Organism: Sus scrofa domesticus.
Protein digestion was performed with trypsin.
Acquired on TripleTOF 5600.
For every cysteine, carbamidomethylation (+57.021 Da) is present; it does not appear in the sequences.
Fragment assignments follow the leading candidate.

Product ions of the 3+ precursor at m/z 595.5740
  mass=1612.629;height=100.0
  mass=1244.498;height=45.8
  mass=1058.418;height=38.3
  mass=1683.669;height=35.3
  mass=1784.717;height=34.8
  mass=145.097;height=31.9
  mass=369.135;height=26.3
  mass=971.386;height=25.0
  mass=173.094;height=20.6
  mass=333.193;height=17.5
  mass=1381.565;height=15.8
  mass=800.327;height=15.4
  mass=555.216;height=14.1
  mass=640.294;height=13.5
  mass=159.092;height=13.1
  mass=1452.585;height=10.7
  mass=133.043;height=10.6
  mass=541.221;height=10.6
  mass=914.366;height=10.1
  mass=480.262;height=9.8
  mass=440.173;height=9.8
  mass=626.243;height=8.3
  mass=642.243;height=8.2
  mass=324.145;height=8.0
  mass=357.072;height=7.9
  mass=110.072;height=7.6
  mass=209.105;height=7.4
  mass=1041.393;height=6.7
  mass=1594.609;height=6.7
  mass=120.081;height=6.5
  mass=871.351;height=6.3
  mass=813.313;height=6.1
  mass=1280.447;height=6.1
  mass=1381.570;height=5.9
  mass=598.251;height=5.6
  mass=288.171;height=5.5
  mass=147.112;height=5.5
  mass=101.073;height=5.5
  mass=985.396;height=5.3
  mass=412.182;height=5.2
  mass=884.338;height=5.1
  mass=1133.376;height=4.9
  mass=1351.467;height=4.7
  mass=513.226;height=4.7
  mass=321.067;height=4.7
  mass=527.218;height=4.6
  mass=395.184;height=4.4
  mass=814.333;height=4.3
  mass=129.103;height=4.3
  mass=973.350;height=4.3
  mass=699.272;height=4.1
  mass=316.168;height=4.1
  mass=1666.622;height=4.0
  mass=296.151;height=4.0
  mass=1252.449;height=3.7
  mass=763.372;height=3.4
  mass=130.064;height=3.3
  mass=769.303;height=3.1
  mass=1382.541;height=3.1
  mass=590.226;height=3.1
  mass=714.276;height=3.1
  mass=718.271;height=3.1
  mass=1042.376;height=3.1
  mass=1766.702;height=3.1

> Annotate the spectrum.
110.072: imm H
120.081: imm F
129.103: y(1)-H2O+
133.043: imm C(cam)
145.097: a(2)+
147.112: y(1)+
159.092: imm W
173.094: b(2)+
209.105: internal AH
296.151: internal HW-CO
316.168: y(2)-NH3+
321.067: internal CC
324.145: internal HW
333.193: y(2)+
369.135: internal CAH
395.184: internal AHW
440.173: internal ACAH
480.262: y(3)+
513.226: a(5)+
541.221: b(5)+
555.216: internal CAHW
640.294: y(4)+
800.327: y(5)+
814.333: b(7)+
871.351: b(8)+
914.366: y(6)+
971.386: y(7)+
985.396: b(9)+
1041.393: y(8)-NH3+
1058.418: y(8)+
1244.498: y(9)+
1381.565: y(10)+
1452.585: y(11)+
1594.609: y(12)-H2O+
1612.629: y(12)+
1666.622: y(13)-NH3+
1683.669: y(13)+
1784.717: prec+

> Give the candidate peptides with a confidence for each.
TACAHWSGNCCFWK
Estimated confidence: 0.99

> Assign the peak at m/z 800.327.
m/z 800.327 is due to y(5)+, that is, the last 5 residues (CCFWK), charge 1+.

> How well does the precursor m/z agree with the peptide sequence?
The computed m/z is 595.5745; the error is therefore -0.9 ppm.